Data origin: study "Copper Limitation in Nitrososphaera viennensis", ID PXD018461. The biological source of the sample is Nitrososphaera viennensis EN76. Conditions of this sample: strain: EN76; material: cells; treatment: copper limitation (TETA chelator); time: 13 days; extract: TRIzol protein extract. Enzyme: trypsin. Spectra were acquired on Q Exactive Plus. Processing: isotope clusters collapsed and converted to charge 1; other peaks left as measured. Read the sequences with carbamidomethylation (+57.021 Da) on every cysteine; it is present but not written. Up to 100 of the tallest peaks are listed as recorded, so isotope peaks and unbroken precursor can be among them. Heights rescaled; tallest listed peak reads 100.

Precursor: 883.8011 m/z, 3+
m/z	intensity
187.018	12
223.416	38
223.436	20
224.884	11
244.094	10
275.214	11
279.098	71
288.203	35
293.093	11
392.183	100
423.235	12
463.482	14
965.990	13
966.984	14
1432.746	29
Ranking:
1. DYLIVIGSLNEPAFVDDKTGVDLR (uncertain)
Neutral mass: 2648.381 Da
Fragment ions: 288.203 = y2 +LR, 1432.746 = y13, 966.984 = y18^2, 279.098 = b2 +DY, 392.183 = b3 +L, 244.094 = internal NE